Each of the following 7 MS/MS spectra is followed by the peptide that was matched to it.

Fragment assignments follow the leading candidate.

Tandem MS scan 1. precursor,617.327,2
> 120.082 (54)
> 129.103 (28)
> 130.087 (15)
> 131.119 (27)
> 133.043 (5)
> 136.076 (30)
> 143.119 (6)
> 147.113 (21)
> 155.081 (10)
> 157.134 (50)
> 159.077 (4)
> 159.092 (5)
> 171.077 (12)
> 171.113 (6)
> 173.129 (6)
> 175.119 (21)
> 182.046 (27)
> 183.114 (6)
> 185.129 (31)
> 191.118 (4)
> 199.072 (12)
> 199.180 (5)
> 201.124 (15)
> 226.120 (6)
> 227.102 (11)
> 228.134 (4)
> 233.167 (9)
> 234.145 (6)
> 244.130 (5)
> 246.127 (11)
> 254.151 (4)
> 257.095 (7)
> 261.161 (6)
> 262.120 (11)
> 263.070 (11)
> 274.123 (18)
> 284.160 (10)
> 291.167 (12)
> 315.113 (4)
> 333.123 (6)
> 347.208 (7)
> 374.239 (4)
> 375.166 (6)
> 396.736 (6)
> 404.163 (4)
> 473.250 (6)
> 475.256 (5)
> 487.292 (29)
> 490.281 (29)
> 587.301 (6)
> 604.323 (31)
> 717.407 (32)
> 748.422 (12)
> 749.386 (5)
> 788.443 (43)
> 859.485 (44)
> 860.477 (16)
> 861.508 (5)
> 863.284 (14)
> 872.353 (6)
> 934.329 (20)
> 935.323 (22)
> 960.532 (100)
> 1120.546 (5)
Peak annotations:
| m/z | ion |
|---|---|
| 175.119 | y1 |
| 490.281 | y4 |
| 604.323 | y5 |
| 717.407 | y6 |
| 788.443 | y7 |
| 859.485 | y8 |
| 960.532 | y9 |
| 1120.546 | y10 |
| 274.123 | b2 |
| 375.166 | b3 |
| 473.250 | y4-NH3 |
| 587.301 | y5-NH3 |
| 246.127 | a2 |
| 157.134 | internal AL-CO |
| 185.129 | internal AL |
| 226.120 | internal TAA-H2O |
| 228.134 | internal LN |
| 244.130 | internal TAA |
| 315.113 | internal C[+57.0215]TA-H2O |
| 333.123 | internal C[+57.0215]TA |
| 404.163 | internal C[+57.0215]TAA |
| 120.082 | imm. F |
| 133.043 | imm. C(cam) |
Possible sequences:
- IC[+57.0215]TAALNPFAR: secure
Monoisotopic mass: 1232.6336 Da

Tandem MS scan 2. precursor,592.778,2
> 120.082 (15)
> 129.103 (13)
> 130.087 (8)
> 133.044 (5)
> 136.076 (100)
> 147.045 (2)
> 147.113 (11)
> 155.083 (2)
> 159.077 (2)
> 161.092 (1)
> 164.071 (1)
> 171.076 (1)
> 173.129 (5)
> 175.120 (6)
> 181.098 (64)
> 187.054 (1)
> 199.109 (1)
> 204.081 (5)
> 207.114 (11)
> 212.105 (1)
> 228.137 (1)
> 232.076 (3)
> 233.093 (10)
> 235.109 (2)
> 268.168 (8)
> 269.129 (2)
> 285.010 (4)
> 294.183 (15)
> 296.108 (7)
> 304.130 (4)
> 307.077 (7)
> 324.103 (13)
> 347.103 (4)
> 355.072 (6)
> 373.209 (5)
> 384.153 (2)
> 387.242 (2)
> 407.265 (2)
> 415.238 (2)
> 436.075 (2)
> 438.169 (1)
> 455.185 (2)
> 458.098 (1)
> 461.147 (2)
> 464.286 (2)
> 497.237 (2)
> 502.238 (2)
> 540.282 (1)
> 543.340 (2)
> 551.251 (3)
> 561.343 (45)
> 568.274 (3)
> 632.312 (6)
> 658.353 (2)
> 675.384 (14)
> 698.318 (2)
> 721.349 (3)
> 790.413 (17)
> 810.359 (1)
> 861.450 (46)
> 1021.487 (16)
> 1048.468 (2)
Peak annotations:
| m/z | ion |
|---|---|
| 147.113 | y1 |
| 294.183 | y2 |
| 407.265 | y3 |
| 464.286 | y4 |
| 561.343 | y5 |
| 675.384 | y6 |
| 790.413 | y7 |
| 861.450 | y8 |
| 1021.487 | y9 |
| 324.103 | b2 |
| 129.103 | y1-H2O |
| 130.087 | y1-NH3 |
| 658.353 | y6-NH3 |
| 502.238 | y9-H2O++ |
| 296.108 | a2 |
| 155.083 | internal PG |
| 204.081 | internal C[+57.0215]A-CO |
| 212.105 | internal NP |
| 232.076 | internal C[+57.0215]A |
| 268.168 | internal PGL |
| 347.103 | internal C[+57.0215]AD |
| 384.153 | internal DNPG |
| 415.238 | internal PGLF |
| 461.147 | internal C[+57.0215]ADN |
| 120.082 | imm. F |
| 133.044 | imm. C(cam) |
| 136.076 | imm. Y |
Possible sequences:
- YC[+57.0215]ADNPGLFK: secure
Monoisotopic mass: 1183.5332 Da

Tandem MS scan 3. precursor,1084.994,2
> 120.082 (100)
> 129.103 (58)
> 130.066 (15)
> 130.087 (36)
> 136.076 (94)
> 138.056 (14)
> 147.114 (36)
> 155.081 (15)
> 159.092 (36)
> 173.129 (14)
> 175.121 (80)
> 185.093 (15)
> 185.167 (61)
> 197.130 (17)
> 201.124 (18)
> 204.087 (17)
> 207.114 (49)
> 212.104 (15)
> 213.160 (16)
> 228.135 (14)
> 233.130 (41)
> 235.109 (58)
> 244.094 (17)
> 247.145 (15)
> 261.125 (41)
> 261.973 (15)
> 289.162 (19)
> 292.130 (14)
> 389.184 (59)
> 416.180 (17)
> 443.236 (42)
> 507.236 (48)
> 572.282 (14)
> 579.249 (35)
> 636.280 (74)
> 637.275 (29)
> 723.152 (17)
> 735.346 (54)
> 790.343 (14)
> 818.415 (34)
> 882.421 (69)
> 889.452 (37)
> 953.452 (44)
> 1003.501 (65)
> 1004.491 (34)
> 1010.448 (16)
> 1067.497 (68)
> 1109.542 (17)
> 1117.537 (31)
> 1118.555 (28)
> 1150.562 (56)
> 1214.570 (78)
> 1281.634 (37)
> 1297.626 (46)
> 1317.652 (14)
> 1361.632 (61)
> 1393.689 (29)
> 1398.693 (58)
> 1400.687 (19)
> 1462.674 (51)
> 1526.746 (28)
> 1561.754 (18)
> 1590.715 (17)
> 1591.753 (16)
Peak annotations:
| m/z | ion |
|---|---|
| 175.121 | y1 |
| 289.162 | y2 |
| 507.236 | y4 |
| 636.280 | y5 |
| 735.346 | y6 |
| 882.421 | y7 |
| 953.452 | y8 |
| 1067.497 | y9 |
| 1214.570 | y10 |
| 1361.632 | y11 |
| 1462.674 | y12 |
| 235.109 | b2 |
| 579.249 | b6 |
| 443.236 | y4-CH4SO |
| 572.282 | y5-CH4SO |
| 818.415 | y7-CH4SO |
| 889.452 | y8-CH4SO |
| 1003.501 | y9-CH4SO |
| 1150.562 | y10-CH4SO |
| 1398.693 | y12-CH4SO |
| 1526.746 | y13-CH4SO |
| 790.343 | b8-H2O |
| 207.114 | a2 |
| 244.094 | internal ADG |
| 247.145 | internal FV |
| 120.082 | imm. F |
| 136.076 | imm. Y |
Possible sequences:
- AYADGTQTFFNAFVEAM[+15.9949]NR: secure
Monoisotopic mass: 2167.9633 Da

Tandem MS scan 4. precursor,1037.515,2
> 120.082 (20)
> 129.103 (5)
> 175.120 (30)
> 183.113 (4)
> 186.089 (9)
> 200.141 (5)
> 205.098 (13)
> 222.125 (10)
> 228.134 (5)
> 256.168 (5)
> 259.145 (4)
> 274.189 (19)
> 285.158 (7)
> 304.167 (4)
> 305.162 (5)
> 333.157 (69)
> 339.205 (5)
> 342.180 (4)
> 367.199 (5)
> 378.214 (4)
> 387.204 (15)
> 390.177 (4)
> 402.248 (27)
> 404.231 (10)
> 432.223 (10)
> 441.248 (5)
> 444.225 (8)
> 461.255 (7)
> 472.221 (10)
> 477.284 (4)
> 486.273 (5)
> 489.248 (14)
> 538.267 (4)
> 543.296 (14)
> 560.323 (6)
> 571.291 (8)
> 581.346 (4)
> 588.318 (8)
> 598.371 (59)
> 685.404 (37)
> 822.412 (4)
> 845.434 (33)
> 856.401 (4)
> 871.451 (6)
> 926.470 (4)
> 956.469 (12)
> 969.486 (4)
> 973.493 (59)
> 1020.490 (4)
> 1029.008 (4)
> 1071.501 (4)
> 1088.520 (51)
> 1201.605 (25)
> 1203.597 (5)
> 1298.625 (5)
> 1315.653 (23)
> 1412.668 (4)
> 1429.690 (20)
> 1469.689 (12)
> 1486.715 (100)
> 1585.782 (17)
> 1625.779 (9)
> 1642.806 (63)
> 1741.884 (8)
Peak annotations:
| m/z | ion |
|---|---|
| 175.120 | y1 |
| 274.189 | y2 |
| 402.248 | y3 |
| 598.371 | y5 |
| 685.404 | y6 |
| 845.434 | y7 |
| 973.493 | y8 |
| 1088.520 | y9 |
| 1201.605 | y10 |
| 1315.653 | y11 |
| 1429.690 | y12 |
| 1486.715 | y13 |
| 1585.782 | y14 |
| 1642.806 | y15 |
| 1741.884 | y16 |
| 205.098 | b2 |
| 333.157 | b3 |
| 432.223 | b4 |
| 489.248 | b5 |
| 588.318 | b6 |
| 581.346 | y5-NH3 |
| 956.469 | y8-NH3 |
| 1071.501 | y9-NH3 |
| 1298.625 | y11-NH3 |
| 1412.668 | y12-NH3 |
| 1469.689 | y13-NH3 |
| 1625.779 | y15-NH3 |
| 926.470 | y17-H2O++ |
| 472.221 | b5-NH3 |
| 571.291 | b6-NH3 |
| 856.401 | b9-NH3 |
| 969.486 | b10-NH3 |
| 305.162 | a3 |
| 404.231 | a4 |
| 461.255 | a5 |
| 560.323 | a6 |
| 1029.008 | p-NH3++ |
| 186.089 | internal GQ |
| 200.141 | internal QV-CO |
| 228.134 | internal QV |
| 256.168 | internal VGV |
| 285.158 | internal GQV |
| 342.180 | internal NNL |
| 120.082 | imm. F |
Possible sequences:
- FGQVGVGNNLDQC[+57.0215]SPVQVR: secure
Monoisotopic mass: 2073.0062 Da

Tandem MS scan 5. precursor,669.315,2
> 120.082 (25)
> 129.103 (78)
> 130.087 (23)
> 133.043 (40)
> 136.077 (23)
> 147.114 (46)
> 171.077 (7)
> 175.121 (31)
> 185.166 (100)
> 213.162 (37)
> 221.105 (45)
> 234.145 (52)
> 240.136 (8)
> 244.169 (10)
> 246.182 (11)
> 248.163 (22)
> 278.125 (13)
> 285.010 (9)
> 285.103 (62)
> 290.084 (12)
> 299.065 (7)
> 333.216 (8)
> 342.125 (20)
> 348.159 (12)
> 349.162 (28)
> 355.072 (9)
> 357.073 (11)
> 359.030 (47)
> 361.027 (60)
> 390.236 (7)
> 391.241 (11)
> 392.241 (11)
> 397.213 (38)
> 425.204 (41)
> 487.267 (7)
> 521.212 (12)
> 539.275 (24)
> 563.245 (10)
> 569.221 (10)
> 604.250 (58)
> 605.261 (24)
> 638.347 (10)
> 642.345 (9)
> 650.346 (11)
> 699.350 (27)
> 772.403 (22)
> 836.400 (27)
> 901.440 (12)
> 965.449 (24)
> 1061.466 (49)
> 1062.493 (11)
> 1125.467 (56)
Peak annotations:
| m/z | ion |
|---|---|
| 147.114 | y1 |
| 234.145 | y2 |
| 333.216 | y3 |
| 836.400 | y7 |
| 965.449 | y8 |
| 1125.467 | y9 |
| 563.245 | y9++ |
| 213.162 | b2 |
| 129.103 | y1-H2O |
| 130.087 | y1-NH3 |
| 772.403 | y7-CH4SO |
| 901.440 | y8-CH4SO |
| 604.250 | y10-NH3++ |
| 185.166 | a2 |
| 133.043 | imm. C(cam) |
Possible sequences:
- IVC[+57.0215]ENNQM[+15.9949]VSK: secure
Monoisotopic mass: 1336.6115 Da

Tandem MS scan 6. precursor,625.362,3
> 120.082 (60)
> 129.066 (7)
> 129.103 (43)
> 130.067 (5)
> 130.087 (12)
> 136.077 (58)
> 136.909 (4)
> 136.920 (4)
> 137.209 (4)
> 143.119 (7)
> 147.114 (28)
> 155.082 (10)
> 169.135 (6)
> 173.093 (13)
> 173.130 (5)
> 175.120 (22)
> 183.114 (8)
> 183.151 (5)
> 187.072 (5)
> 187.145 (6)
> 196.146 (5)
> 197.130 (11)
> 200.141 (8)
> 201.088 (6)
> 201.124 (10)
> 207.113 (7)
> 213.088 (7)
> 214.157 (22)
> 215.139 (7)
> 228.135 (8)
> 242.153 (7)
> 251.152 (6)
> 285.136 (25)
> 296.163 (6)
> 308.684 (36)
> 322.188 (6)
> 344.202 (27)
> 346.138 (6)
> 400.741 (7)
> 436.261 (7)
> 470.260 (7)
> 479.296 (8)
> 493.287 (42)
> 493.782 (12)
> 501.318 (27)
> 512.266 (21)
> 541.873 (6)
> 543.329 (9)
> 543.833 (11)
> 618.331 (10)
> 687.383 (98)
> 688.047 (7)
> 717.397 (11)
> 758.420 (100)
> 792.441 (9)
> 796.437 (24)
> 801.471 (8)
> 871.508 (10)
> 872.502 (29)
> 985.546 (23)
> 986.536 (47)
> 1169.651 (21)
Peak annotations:
| m/z | ion |
|---|---|
| 147.114 | y1 |
| 501.318 | y4 |
| 687.383 | y6 |
| 758.420 | y7 |
| 871.508 | y8 |
| 436.261 | y8++ |
| 985.546 | y9 |
| 242.153 | b2 |
| 129.103 | y1-H2O |
| 130.087 | y1-NH3 |
| 296.163 | b3-NH3 |
| 479.296 | b5-H2O |
| 308.684 | b6-H2O++ |
| 344.202 | b7-H2O++ |
| 801.471 | b8-NH3 |
| 400.741 | b8-H2O++ |
| 872.502 | b9-NH3 |
| 986.536 | b10-NH3 |
| 493.287 | b10-H2O++ |
| 493.782 | b10-NH3++ |
| 214.157 | a2 |
| 129.066 | internal AG |
| 187.072 | internal GE |
| 200.141 | internal NI-CO |
| 228.135 | internal NI |
| 251.152 | internal LH |
| 322.188 | internal ALH |
Possible sequences:
- QLAALHALANIAGETRPK: probable
Monoisotopic mass: 1873.0534 Da

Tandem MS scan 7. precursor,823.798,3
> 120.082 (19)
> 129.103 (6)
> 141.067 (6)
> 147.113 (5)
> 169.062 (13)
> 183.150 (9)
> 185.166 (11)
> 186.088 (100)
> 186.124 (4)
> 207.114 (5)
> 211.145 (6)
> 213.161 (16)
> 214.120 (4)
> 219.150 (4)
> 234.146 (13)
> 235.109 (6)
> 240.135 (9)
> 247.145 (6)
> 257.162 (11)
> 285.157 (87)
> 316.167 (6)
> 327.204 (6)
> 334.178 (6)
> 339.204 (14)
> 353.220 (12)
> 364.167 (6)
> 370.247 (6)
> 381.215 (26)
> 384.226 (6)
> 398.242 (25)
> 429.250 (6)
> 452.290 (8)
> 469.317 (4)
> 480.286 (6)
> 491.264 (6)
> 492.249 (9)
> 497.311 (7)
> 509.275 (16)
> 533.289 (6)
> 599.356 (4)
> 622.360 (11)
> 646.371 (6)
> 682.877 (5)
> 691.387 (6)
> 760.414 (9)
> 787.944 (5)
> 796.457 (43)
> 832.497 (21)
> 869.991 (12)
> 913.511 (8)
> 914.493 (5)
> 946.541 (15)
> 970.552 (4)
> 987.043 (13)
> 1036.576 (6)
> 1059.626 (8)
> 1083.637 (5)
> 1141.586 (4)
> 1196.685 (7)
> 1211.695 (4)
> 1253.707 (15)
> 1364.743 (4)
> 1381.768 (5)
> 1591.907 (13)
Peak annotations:
| m/z | ion |
|---|---|
| 147.113 | y1 |
| 234.146 | y2 |
| 381.215 | y3 |
| 509.275 | y4 |
| 622.360 | y5 |
| 832.497 | y7 |
| 946.541 | y8 |
| 1059.626 | y9 |
| 1196.685 | y10 |
| 1253.707 | y11 |
| 1381.768 | y12 |
| 691.387 | y12++ |
| 1591.907 | y14 |
| 796.457 | y14++ |
| 869.991 | y15++ |
| 913.511 | y16++ |
| 987.043 | y17++ |
| 1036.576 | y18++ |
| 186.088 | b2 |
| 285.157 | b3 |
| 398.242 | b4 |
| 497.311 | b5 |
| 129.103 | y1-H2O |
| 491.264 | y4-H2O |
| 492.249 | y4-NH3 |
| 1364.743 | y12-NH3 |
| 682.877 | y12-NH3++ |
| 787.944 | y14-NH3++ |
| 169.062 | b2-NH3 |
| 480.286 | b5-NH3 |
| 257.162 | a3 |
| 370.247 | a4 |
| 469.317 | a5 |
| 183.150 | internal PI-CO |
| 185.166 | internal VL-CO |
| 186.124 | internal NV-CO |
| 207.114 | internal FS-CO |
| 211.145 | internal PI |
| 213.161 | internal VL |
| 214.120 | internal NV |
| 219.150 | internal VF-CO |
| 235.109 | internal FS |
| 247.145 | internal VF |
| 316.167 | internal VFS-H2O |
| 327.204 | internal NVL |
| 334.178 | internal VFS |
| 339.204 | internal PIQ |
| 452.290 | internal PLLQ |
| 533.289 | internal PIQGH |
| 599.356 | internal PLLQF |
| 646.371 | internal PIQGHI |
| 120.082 | imm. F |
Possible sequences:
- ANVLVFSFPIQGHINPLLQFSK: secure
Monoisotopic mass: 2468.3580 Da

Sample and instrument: Organism of origin: Arabidopsis thaliana. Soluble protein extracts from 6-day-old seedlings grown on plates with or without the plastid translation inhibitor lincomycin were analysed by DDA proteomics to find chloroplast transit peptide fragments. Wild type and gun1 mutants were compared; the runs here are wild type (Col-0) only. The protease here was trypsin. What were the spectra measured on? Q Exactive.